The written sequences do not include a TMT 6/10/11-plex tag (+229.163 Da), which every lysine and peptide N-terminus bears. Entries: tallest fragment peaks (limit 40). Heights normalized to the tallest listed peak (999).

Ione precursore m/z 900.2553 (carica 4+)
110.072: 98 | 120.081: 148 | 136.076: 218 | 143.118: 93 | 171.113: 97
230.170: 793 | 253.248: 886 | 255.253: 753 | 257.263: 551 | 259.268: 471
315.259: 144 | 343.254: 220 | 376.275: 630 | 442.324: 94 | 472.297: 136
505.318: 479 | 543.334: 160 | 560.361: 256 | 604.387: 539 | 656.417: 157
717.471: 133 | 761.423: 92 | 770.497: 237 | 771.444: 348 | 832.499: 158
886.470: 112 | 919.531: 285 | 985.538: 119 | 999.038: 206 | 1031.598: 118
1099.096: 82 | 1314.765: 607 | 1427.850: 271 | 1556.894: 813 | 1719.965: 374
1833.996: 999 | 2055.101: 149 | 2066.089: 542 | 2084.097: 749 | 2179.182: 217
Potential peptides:
- VE(me)AIDDAKLEYNYSIVGGVGISDIVEK: 60%
- something else: 40%
Observed mass: 3596.992 Da
Peak annotations:
Y immonium	136.08
internal GI-CO	143.12
internal GI	171.11
tag ion	230.17
y1	376.28
b2	472.30
y2	505.32
b3	543.33
y3	604.39
b4	656.42
y4	717.47
b5	771.44
y5	832.50
b6	886.47
y6	919.53
b13++	999.04
b15++	1099.10
b8	1314.77
b9	1427.85
b10	1556.89
b11	1719.97
b12	1834.00
b14-H2O	2066.09
b14	2084.10
b15-H2O	2179.18

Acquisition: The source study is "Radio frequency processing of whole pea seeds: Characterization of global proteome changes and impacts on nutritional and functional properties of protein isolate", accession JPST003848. Source species: Lathyrus oleraceus subsp. oleraceus. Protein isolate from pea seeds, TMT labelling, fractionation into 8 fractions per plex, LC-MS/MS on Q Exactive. Recorded for this sample: material: seed protein isolate. Digestion enzyme: trypsin. MS used: Q Exactive.